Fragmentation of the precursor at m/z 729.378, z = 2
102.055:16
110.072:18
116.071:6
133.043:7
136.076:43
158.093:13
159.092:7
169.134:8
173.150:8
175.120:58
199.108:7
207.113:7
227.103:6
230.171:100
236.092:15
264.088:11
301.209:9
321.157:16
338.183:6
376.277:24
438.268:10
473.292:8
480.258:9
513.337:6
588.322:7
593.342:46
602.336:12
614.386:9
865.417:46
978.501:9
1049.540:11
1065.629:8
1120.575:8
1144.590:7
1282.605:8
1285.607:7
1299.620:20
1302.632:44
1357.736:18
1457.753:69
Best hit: (tmt)-YEK(succ)DIAAYR
Reliability: fairly confident, 90%
Modified residues: a TMT 6/10/11-plex tag on the N-terminus and succinylation on K3
Bonds covered: 5 of 8
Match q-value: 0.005
Measured neutral mass: 1456.741 Da
Ion assignments: 102.06 imm E, 136.08 imm Y, 158.09 y1-NH3, 175.12 y1, 230.17 cleaved tag, 321.16 y2-NH3, 338.18 y2, 480.26 y4, 593.34 y5, 865.42 b4, 978.50 b5, 1049.54 b6, 1120.58 b7, 1457.75 prec

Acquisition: The sample was sourced from Homo sapiens. Recorded for this sample: strain: iPSC line with NKX2-1 GFP and SFTPC tdTomato reporters; material: iPSC-derived alveolar epithelial type 2 cells; genotype: doxycycline-inducible KRAS G12D in AAVS1; extract: whole proteome; tmt mix: doxycycline vs vehicle. Enzyme used for proteolysis: trypsin. Recorded on Q Exactive HF-X. Fragment peaks have been charge-reduced to 1+ wherever their charge could be determined.